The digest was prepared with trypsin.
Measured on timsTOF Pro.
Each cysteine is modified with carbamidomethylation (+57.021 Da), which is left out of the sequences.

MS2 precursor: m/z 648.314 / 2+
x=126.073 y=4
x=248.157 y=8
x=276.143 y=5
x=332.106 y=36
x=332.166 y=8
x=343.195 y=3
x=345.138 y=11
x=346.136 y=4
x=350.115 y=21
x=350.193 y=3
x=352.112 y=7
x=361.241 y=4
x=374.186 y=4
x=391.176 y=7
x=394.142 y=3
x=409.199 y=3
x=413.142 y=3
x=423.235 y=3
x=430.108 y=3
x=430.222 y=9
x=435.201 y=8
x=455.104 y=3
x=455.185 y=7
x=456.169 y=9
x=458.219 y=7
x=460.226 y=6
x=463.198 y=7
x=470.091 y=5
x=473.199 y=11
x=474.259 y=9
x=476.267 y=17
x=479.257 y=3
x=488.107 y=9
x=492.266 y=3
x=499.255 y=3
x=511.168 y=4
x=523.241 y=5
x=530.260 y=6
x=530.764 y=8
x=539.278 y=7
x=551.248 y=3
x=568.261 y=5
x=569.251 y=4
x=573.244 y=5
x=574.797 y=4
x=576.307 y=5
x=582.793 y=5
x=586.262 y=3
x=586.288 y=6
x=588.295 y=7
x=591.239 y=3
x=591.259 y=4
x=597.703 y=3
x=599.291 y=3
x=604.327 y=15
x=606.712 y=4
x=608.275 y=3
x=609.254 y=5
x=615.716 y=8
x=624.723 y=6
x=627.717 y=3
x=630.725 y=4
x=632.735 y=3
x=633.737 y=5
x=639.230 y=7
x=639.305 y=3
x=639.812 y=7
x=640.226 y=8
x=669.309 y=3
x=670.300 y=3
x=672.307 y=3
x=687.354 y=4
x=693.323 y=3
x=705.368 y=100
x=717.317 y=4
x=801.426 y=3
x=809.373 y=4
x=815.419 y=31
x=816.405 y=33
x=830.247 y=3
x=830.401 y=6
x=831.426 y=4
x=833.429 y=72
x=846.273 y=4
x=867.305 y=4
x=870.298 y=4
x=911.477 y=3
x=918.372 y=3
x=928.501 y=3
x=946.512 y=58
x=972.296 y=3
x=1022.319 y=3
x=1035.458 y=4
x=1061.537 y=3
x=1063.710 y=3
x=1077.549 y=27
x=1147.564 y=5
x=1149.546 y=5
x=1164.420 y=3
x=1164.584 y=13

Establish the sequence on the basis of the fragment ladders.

Converting the precursor at m/z 648.314 (2+) to neutral mass gives 1294.613 Da.

y ions, from the C-terminus, starting at water plus a proton (19.018):
y2 248.157: +229.139 = possibly K + T (order not shown)
y3 361.241: +113.084 = L/I
y4 476.267: +115.026 = D
y5 604.327: +128.060 = Q
y6 705.368: +101.041 = T
y7 833.429: +128.061 = Q
y8 946.512: +113.083 = L/I
y9 1077.549: +131.037 = M
y10 1164.584: +87.035 = S
Beyond the last y ion, up to the whole peptide (MH+): 131.04 = M

Reading the b ions from the N-terminus, with a proton (1.007) as the start:
b? 350.115: +349.108 = a gap (residues unknown)
b? 463.198: +113.083 = L/I
b? 591.259: +128.061 = Q

That gives MSMLQTQDL[gap 229.139]; these steps do not settle the rest. L stands for leucine or isoleucine, which have the same mass.

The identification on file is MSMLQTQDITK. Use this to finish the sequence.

229.139 Da is TK, whose residues add up to 229.143.
The peptide's calculated mass is 1294.626 Da.

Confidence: firm, 99%
Identified fragments:
  248.157 y2
  361.241 y3
  476.267 y4
  604.327 y5
  705.368 y6
  833.429 y7
  946.512 y8
  1077.549 y9
  539.278 y9++
  1164.584 y10
  582.793 y10++
  350.115 b3
  463.198 b4
  591.259 b5
  687.354 y6-H2O
  815.419 y7-H2O
  816.405 y7-NH3
  928.501 y8-H2O
  530.764 y9-NH3++
  1147.564 y10-NH3
  332.106 b3-H2O
  573.244 b5-H2O
  918.372 b8-NH3
  639.305 precursor-H2O++
  343.195 int. LQT
  345.138 int. TQD
  458.219 int. TQDI